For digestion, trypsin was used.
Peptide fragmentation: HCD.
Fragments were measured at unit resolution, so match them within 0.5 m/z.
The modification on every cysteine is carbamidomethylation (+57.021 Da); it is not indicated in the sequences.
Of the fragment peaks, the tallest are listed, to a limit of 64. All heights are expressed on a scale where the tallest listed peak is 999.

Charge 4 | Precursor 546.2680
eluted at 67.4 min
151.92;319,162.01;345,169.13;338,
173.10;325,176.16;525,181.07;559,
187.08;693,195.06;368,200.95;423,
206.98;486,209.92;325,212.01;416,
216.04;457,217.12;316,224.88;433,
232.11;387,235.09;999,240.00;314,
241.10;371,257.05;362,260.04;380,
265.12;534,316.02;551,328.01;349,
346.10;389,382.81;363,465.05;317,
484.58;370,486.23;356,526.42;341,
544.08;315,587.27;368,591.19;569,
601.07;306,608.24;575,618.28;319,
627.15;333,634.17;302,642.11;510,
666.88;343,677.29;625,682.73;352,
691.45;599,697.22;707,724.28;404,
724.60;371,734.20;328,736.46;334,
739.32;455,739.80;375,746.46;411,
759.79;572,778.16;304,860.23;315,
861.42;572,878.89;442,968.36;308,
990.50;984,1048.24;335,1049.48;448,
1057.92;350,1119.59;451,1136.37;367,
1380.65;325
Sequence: DETYVPPPFSDDKFIFHK (99%)
PTMs: none
Chemical formula: C104H144N22O30
Mass error: +0.5 ppm
Explained intensity: 15%
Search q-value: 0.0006
Precursor neutral mass: 2181.043 Da
Fragment ions: 691.45 -> y5; 608.24 -> b5; 739.32 -> y12(2+); 1049.48 -> y8; 746.46 -> b13(2+); 346.10 -> b3; 1136.37 -> y9; 682.73 -> b12(2+); 1380.65 -> y11; 544.08 -> y4